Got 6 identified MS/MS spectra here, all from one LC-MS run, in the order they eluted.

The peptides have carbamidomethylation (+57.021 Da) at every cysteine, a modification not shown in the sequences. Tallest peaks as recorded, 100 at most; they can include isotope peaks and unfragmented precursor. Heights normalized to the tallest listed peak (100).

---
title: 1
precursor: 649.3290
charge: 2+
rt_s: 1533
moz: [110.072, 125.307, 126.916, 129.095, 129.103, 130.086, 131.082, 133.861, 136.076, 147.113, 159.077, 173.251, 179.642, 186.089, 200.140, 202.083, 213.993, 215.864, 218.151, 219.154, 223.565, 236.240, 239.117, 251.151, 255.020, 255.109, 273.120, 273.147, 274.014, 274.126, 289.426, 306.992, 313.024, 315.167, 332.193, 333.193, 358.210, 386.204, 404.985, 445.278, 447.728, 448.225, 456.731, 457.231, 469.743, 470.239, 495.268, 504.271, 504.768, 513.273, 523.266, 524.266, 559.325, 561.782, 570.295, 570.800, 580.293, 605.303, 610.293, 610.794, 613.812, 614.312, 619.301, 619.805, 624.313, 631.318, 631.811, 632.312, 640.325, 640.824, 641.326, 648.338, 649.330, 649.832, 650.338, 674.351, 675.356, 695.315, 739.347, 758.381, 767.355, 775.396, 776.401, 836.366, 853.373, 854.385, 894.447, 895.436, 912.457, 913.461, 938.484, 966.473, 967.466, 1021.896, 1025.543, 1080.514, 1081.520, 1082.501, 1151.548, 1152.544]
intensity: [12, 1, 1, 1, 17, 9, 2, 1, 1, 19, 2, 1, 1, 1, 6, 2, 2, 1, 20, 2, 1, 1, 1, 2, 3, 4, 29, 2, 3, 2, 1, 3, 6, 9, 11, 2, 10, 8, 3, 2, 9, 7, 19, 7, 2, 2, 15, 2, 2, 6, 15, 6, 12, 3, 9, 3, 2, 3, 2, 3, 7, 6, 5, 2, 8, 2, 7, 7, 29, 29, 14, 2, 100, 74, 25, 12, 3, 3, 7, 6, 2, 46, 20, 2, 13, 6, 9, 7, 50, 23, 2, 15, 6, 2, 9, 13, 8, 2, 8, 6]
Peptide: ASNLHTDNLNAK, 99%
Cleavages seen: 11 of 11
Observed mass: 1296.643 Da
Peak labels: 147.113 is y1; 218.151 is y2; 332.193 is y3; 445.278 is y4; 559.325 is y5; 674.351 is y6; 775.396 is y7; 912.457 is y8; 456.731 is y8++; 1025.543 is y9; 513.273 is y9++; 570.295 is y10++; 613.812 is y11++; 159.077 is b2; 273.120 is b3; 386.204 is b4; 523.266 is b5; 624.313 is b6; 739.347 is b7; 853.373 is b8; 966.473 is b9; 1080.514 is b10; 1151.548 is b11; 129.103 is y1-H2O; 130.086 is y1-NH3; 200.140 is y2-H2O; 315.167 is y3-NH3; 758.381 is y7-NH3; 894.447 is y8-H2O; 895.436 is y8-NH3; 447.728 is y8-H2O++; 504.271 is y9-H2O++; 561.782 is y10-NH3++; 605.303 is y11-NH3++; 255.109 is b3-H2O; 836.366 is b8-NH3; 131.082 is a2; 358.210 is a4; 495.268 is a5; 640.325 is precursor-H2O++; 640.824 is precursor-NH3++; 649.330 is precursor++; 186.089 is NA internal; 202.083 is SN internal; 239.117 is HT internal; 251.151 is LH internal; 110.072 is imm. H; 219.154 is y2 13C; 274.126 is b3 13C; 333.193 is y3 13C; 448.225 is y8-H2O++ 13C; 457.231 is y8++ 13C; 504.768 is y9-H2O++ 13C; 524.266 is b5 13C; 570.800 is y10++ 13C; 614.312 is y11++ 13C; 641.326 is precursor-NH3++ 13C; 649.832 is precursor++ 13C; 650.338 is precursor++ 13C2; 675.356 is y6 13C; 776.401 is y7 13C; 913.461 is y8 13C; 1081.520 is b10 13C; 1152.544 is b11 13C

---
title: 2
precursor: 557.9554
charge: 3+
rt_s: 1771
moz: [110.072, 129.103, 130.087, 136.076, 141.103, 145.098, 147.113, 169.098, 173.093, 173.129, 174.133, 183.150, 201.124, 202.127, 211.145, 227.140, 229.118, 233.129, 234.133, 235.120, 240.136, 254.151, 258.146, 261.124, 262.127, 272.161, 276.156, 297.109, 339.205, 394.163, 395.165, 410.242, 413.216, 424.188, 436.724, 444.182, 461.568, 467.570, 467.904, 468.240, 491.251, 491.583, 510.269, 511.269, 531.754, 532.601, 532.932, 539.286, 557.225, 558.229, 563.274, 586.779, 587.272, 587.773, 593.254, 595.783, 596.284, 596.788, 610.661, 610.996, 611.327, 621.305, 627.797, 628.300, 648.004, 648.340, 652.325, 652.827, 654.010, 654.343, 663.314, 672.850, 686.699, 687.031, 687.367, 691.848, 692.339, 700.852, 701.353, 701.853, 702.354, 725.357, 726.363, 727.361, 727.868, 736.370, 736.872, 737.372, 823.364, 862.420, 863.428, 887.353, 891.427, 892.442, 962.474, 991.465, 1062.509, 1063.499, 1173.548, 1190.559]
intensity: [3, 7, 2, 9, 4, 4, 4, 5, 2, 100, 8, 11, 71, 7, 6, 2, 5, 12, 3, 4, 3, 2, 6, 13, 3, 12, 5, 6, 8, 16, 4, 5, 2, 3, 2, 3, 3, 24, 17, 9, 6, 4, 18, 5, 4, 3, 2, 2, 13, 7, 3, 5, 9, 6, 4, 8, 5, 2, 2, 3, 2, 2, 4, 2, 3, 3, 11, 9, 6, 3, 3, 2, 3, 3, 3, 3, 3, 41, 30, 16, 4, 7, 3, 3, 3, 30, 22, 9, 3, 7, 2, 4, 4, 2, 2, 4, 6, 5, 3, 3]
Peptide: SLAPLQAEHSQPHEK, 99%
Cleavages seen: 12 of 14
Observed mass: 1670.844 Da
Peak labels: 147.113 is y1; 276.156 is y2; 413.216 is y3; 510.269 is y4; 725.357 is y6; 862.420 is y7; 991.465 is y8; 1062.509 is y9; 531.754 is y9++; 1190.559 is y10; 595.783 is y10++; 652.325 is y11++; 700.852 is y12++; 467.570 is y12+++; 736.370 is y13++; 491.251 is y13+++; 201.124 is b2; 272.161 is b3; 129.103 is y1-H2O; 130.087 is y1-NH3; 258.146 is y2-H2O; 621.305 is y5-NH3; 586.779 is y10-H2O++; 587.272 is y10-NH3++; 691.848 is y12-H2O++; 692.339 is y12-NH3++; 727.361 is y13-H2O++; 254.151 is b3-H2O; 173.129 is a2; 141.103 is AP-CO internal; 169.098 is AP internal; 183.150 is PL-CO internal; 211.145 is PL internal; 235.120 is PH internal; 339.205 is PLQ internal; 410.242 is APLQ internal; 539.286 is PLQAE internal; 110.072 is imm. H; 174.133 is a2 13C; 202.127 is b2 13C; 467.904 is y12+++ 13C; 468.240 is y12+++ 13C2; 491.583 is y13+++ 13C; 511.269 is y4 13C; 587.773 is y10-NH3++ 13C; 596.284 is y10++ 13C; 596.788 is y10++ 13C2; 652.827 is y11++ 13C; 701.353 is y12++ 13C; 701.853 is y12++ 13C2; 702.354 is y12++ 13C3; 726.363 is y6 13C; 727.868 is y13-H2O++ 13C; 736.872 is y13++ 13C; 737.372 is y13++ 13C2; 863.428 is y7 13C

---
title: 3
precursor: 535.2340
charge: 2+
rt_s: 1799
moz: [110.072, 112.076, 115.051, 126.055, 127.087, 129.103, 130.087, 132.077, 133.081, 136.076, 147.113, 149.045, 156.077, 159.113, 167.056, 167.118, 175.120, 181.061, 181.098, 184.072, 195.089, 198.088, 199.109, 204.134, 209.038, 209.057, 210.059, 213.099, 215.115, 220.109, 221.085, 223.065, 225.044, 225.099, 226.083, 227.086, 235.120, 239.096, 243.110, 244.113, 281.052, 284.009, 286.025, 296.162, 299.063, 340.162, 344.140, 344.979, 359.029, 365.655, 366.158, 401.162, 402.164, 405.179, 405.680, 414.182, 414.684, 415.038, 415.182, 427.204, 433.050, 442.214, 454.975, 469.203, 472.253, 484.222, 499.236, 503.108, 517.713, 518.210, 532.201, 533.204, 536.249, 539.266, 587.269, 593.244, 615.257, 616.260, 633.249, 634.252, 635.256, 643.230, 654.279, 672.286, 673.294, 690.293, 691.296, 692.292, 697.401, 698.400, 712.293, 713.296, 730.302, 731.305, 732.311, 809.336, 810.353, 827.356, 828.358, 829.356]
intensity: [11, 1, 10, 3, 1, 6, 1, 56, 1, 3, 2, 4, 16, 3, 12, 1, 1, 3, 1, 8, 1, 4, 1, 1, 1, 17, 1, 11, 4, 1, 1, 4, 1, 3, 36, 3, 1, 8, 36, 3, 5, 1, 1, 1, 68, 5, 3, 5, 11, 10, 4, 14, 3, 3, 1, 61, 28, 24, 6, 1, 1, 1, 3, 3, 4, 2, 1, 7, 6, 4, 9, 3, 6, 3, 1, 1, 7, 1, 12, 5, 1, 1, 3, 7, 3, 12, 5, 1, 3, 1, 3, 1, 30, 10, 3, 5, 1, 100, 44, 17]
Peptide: NQPPTMGMGH, 99%
Cleavages seen: 8 of 9
Observed mass: 1068.453 Da
Peak labels: 156.077 is y1; 213.099 is y2; 344.140 is y3; 401.162 is y4; 532.201 is y5; 633.249 is y6; 730.302 is y7; 365.655 is y7++; 827.356 is y8; 414.182 is y8++; 243.110 is b2; 340.162 is b3; 195.089 is y2-H2O; 712.293 is y7-H2O; 405.179 is y8-H2O++; 469.203 is y9-H2O++; 225.099 is b2-H2O; 226.083 is b2-NH3; 215.115 is a2; 181.098 is PT-H2O internal; 199.109 is PT internal; 296.162 is PPT internal; 427.204 is PPTM internal; 484.222 is PPTMG internal; 518.210 is PTMGM internal; 110.072 is imm. H; 227.086 is b2-NH3 13C; 244.113 is b2 13C; 366.158 is y7++ 13C; 402.164 is y4 13C; 405.680 is y8-H2O++ 13C; 414.684 is y8++ 13C; 415.182 is y8++ 13C2; 533.204 is y5 13C; 634.252 is y6 13C; 635.256 is y6 13C2; 713.296 is y7-H2O 13C; 731.305 is y7 13C; 732.311 is y7 13C2; 828.358 is y8 13C; 829.356 is y8 13C2

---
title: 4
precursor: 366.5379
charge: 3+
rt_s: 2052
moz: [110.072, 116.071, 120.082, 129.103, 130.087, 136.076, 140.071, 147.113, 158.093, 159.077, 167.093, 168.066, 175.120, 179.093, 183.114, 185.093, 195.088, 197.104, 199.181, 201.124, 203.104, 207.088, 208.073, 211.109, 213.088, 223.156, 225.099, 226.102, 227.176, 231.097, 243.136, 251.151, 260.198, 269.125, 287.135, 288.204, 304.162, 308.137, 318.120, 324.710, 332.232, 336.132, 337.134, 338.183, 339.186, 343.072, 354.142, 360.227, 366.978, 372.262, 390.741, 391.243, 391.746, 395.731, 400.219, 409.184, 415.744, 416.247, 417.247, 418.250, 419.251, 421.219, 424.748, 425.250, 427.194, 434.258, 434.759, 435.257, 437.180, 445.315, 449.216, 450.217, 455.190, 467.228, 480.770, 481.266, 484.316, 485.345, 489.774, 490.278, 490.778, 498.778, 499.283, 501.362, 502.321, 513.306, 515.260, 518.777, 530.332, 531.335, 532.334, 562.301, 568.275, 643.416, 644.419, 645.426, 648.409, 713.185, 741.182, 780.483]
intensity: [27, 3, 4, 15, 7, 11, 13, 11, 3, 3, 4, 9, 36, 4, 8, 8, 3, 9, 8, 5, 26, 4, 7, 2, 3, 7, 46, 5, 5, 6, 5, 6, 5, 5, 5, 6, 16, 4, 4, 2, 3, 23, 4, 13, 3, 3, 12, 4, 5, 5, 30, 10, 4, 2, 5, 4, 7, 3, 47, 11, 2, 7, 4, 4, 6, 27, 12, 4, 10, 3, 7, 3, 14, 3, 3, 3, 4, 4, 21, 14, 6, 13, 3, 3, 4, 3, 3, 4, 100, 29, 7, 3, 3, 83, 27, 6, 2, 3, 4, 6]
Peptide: TESHILLER, 99%
Cleavages seen: 8 of 8
Observed mass: 1096.592 Da
Peak labels: 175.120 is y1; 304.162 is y2; 417.247 is y3; 530.332 is y4; 643.416 is y5; 780.483 is y6; 390.741 is y6++; 434.258 is y7++; 498.778 is y8++; 231.097 is b2; 455.190 is b4; 568.275 is b5; 158.093 is y1-NH3; 287.135 is y2-NH3; 400.219 is y3-NH3; 513.306 is y4-NH3; 425.250 is y7-H2O++; 489.774 is y8-H2O++; 213.088 is b2-H2O; 437.180 is b4-H2O; 203.104 is a2; 427.194 is a4; 197.104 is SH-CO internal; 199.181 is IL-CO internal; 207.088 is SH-H2O internal; 223.156 is HI-CO internal; 225.099 is SH internal; 227.176 is IL internal; 243.136 is LE internal; 251.151 is HI internal; 336.132 is ESH-H2O internal; 338.183 is SHI internal; 354.142 is ESH internal; 467.228 is ESHI internal; 110.072 is imm. H; 226.102 is SH internal 13C; 337.134 is ESH-H2O internal 13C; 339.186 is SHI internal 13C; 391.243 is y6++ 13C; 391.746 is y6++ 13C2; 418.250 is y3 13C; 419.251 is y3 13C2; 434.759 is y7++ 13C; 435.257 is y7++ 13C2; 490.278 is y8-H2O++ 13C; 490.778 is y8-H2O++ 13C2; 499.283 is y8++ 13C; 531.335 is y4 13C; 532.334 is y4 13C2; 644.419 is y5 13C; 645.426 is y5 13C2

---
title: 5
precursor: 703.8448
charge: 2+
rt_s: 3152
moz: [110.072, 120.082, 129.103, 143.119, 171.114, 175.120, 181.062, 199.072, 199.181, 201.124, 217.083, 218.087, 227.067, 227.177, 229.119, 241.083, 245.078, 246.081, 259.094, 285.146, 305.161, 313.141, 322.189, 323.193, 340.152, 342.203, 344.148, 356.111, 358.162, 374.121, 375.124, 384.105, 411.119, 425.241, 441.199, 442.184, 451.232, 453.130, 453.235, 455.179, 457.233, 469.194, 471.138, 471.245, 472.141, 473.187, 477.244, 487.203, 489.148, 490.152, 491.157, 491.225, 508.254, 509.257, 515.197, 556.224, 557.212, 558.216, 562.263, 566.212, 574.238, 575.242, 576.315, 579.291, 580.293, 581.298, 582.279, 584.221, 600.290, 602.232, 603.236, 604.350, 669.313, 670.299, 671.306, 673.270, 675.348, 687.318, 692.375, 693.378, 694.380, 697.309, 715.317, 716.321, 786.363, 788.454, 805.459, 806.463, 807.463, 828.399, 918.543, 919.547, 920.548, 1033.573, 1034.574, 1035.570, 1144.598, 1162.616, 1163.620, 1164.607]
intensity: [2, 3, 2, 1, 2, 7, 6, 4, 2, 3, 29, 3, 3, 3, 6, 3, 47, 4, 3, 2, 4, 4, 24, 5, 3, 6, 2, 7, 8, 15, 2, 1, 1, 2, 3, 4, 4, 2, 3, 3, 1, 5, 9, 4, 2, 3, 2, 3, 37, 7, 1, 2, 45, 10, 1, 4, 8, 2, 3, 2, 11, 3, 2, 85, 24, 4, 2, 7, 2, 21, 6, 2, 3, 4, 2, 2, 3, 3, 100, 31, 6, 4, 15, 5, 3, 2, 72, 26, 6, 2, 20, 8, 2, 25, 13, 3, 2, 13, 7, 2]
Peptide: DEEDLLIAGEFR, 99%
Cleavages seen: 10 of 11
Observed mass: 1405.675 Da
Peak labels: 175.120 is y1; 322.189 is y2; 451.232 is y3; 508.254 is y4; 579.291 is y5; 692.375 is y6; 805.459 is y7; 918.543 is y8; 1033.573 is y9; 1162.616 is y10; 245.078 is b2; 374.121 is b3; 489.148 is b4; 602.232 is b5; 715.317 is b6; 828.399 is b7; 305.161 is y2-NH3; 491.225 is y4-NH3; 562.263 is y5-NH3; 675.348 is y6-NH3; 1144.598 is y10-H2O; 227.067 is b2-H2O; 356.111 is b3-H2O; 471.138 is b4-H2O; 584.221 is b5-H2O; 697.309 is b6-H2O; 217.083 is a2; 574.238 is a5; 687.318 is a6; 199.181 is LL-CO internal; 201.124 is DL-CO internal; 227.177 is LL internal; 229.119 is DL internal; 241.083 is EE-H2O internal; 259.094 is EE internal; 340.152 is EDL-H2O internal; 342.203 is DLL internal; 358.162 is EDL internal; 471.245 is EDLL internal; 487.203 is EEDL internal; 120.082 is imm. F; 218.087 is a2 13C; 246.081 is b2 13C; 323.193 is y2 13C; 375.124 is b3 13C; 472.141 is b4-H2O 13C; 490.152 is b4 13C; 491.157 is b4 13C2; 509.257 is y4 13C; 575.242 is a5 13C; 580.293 is y5 13C; 581.298 is y5 13C2; 603.236 is b5 13C; 693.378 is y6 13C; 694.380 is y6 13C2; 716.321 is b6 13C; 806.463 is y7 13C; 807.463 is y7 13C2; 919.547 is y8 13C; 920.548 is y8 13C2; 1034.574 is y9 13C; 1035.570 is y9 13C2; 1163.620 is y10 13C

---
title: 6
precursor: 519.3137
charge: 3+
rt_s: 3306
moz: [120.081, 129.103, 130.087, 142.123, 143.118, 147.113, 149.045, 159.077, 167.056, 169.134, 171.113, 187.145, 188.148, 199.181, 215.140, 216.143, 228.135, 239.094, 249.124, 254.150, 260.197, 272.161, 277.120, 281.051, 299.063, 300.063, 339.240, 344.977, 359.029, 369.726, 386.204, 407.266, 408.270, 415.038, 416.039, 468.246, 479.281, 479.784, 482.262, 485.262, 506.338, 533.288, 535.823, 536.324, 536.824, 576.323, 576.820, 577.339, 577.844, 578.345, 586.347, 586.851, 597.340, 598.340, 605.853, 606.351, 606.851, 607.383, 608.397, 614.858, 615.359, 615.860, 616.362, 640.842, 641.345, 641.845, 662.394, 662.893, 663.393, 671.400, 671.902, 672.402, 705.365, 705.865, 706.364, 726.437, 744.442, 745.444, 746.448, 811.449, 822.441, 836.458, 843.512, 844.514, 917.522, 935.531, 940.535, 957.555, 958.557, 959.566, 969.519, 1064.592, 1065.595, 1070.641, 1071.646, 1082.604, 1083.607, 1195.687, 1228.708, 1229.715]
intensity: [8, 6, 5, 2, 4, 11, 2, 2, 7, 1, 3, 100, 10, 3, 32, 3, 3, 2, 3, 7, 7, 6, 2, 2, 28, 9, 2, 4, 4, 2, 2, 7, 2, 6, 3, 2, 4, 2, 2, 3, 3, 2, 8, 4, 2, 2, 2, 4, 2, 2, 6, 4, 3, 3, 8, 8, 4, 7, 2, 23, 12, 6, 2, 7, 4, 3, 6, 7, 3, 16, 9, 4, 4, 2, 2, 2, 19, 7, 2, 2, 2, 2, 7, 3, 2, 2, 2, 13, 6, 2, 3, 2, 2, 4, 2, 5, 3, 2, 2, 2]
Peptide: TLIGTLNVHTVFLK, 99%
Cleavages seen: 12 of 13
Observed mass: 1554.919 Da
Peak labels: 147.113 is y1; 260.197 is y2; 407.266 is y3; 506.338 is y4; 607.383 is y5; 744.442 is y6; 843.512 is y7; 957.555 is y8; 479.281 is y8++; 1070.641 is y9; 535.823 is y9++; 586.347 is y10++; 1228.708 is y11; 614.858 is y11++; 671.400 is y12++; 215.140 is b2; 129.103 is y1-H2O; 130.087 is y1-NH3; 726.437 is y6-H2O; 940.535 is y8-NH3; 577.339 is y10-H2O++; 605.853 is y11-H2O++; 606.351 is y11-NH3++; 662.394 is y12-H2O++; 662.893 is y12-NH3++; 187.145 is a2; 143.118 is IG-CO internal; 159.077 is GT internal; 171.113 is IG internal; 228.135 is LN internal; 254.150 is IGT-H2O internal; 272.161 is IGT internal; 386.204 is GTLN internal; 120.081 is imm. F; 188.148 is a2 13C; 216.143 is b2 13C; 408.270 is y3 13C; 479.784 is y8++ 13C; 536.324 is y9++ 13C; 536.824 is y9++ 13C2; 577.844 is y10-H2O++ 13C; 578.345 is y10-H2O++ 13C2; 586.851 is y10++ 13C; 606.851 is y11-NH3++ 13C; 615.359 is y11++ 13C; 615.860 is y11++ 13C2; 616.362 is y11++ 13C3; 663.393 is y12-NH3++ 13C; 671.902 is y12++ 13C; 672.402 is y12++ 13C2; 745.444 is y6 13C; 746.448 is y6 13C2; 844.514 is y7 13C; 958.557 is y8 13C; 959.566 is y8 13C2; 1071.646 is y9 13C; 1229.715 is y11 13C

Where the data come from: In terms of species, the sample is from Homo sapiens. The technique used to fragment the peptides was HCD.